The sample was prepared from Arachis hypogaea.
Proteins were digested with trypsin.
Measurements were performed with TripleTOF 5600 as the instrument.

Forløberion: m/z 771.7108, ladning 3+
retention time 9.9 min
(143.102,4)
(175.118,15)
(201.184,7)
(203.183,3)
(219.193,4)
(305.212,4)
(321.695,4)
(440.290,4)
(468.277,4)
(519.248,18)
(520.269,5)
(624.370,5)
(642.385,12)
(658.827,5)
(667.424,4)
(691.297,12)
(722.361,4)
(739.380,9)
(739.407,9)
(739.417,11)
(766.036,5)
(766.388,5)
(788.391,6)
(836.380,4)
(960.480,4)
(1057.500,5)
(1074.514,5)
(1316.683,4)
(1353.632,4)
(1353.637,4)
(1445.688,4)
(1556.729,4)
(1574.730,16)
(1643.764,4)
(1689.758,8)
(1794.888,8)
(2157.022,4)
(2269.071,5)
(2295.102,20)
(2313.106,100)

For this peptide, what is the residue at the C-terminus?
R = arginine.

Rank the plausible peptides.
(itraq8)-YRN(deam)EELENLRGDGTGER
Certainty: near certain

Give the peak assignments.
- y1, 175.118
- y5, 519.248
- y7, 691.297
- y9, 960.480
- y10, 1074.514
- y12++, 658.827
- y13, 1445.688
- y14, 1574.730
- y15, 1689.758
- b1, 468.277
- b2, 624.370
- b3, 739.407
- b8, 1353.637
- b12, 1794.888
- y10-NH3, 1057.500
- y14-H2O, 1556.729
- y15-H2O++, 836.380
- precursor-NH3+++, 766.036
- cleaved tag, 305.212

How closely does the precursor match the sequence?
Referenced to the computed m/z of 771.7173, the error is -8.4 ppm.

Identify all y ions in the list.
y1, y5, y7, y9, y10, y12, y13, y14 and y15.

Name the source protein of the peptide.
Lipoxygenase (Ahy_A09g045487, A0A445BMH5), residues 191 to 207 (other genes whose proteins hold it: 3).